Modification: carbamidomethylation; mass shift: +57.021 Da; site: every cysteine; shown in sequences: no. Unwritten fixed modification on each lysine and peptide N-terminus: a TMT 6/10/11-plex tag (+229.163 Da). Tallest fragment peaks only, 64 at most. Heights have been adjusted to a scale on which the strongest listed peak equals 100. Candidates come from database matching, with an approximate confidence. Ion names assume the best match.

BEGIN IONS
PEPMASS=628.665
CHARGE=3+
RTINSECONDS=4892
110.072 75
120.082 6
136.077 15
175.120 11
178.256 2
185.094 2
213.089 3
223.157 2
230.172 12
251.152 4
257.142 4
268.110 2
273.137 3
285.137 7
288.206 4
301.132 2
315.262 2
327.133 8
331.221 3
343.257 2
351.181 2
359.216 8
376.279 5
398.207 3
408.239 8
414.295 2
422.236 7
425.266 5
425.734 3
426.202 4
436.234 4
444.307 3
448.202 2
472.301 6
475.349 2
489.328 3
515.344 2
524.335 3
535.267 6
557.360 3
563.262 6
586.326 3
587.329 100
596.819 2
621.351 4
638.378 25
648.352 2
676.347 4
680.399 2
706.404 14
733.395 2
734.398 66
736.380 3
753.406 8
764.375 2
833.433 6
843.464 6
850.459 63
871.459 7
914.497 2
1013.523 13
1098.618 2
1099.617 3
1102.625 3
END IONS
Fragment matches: 175.120 is y1 +R, 288.206 is y2 +L, 425.266 is y3 +H, 524.335 is y4 +V, 638.378 is y5 +N, 753.406 is y6 +D, 850.459 is y7 +P, 425.734 is y7++, 1013.523 is y8 +Y, 359.216 is b1 +E, 472.301 is b2 +L, 587.329 is b3 +D, 734.398 is b4 +F, 871.459 is b5 +H, 436.234 is b5++, 408.239 is y3-NH3, 621.351 is y5-NH3, 736.380 is y6-NH3, 833.433 is y7-NH3, 331.221 is a1, 444.307 is a2, 706.404 is a4, 843.464 is a5, 185.094 is PD-CO internal, 213.089 is PD internal, 223.157 is HL-CO internal, 251.152 is HL internal, 257.142 is FH-CO internal, 273.137 is HY-CO internal, 285.137 is FH internal, 301.132 is HY internal, 327.133 is PDN internal, 351.181 is NVH internal, 426.202 is PDNV internal, 448.202 is FHY internal, 563.262 is PDNVH internal, 676.347 is PDNVHL internal, 110.072 is immonium H, 120.082 is immonium F, 136.077 is immonium Y, 230.172 is intact tag
Best match: ELDFHYPDNVHLR
Confidence: 99%
Modifications: only the fixed ones | Formula: C83[13C]4H127N22[15N]O24 | Theoretical neutral mass: 1882.9529 Da | Matched intensity: 90% | Cleavages seen: 12 of 12 | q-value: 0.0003 | Source protein: Acetolactate synthase (Dhaf_3617, B8FQU7) | Location: 167-179

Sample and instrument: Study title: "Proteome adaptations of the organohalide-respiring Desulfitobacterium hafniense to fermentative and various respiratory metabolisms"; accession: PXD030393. Source organism: Desulfitobacterium hafniense DCB-2. The enzyme used for digestion was trypsin. Spectra from Orbitrap Fusion Lumos, fragmentation method HCD.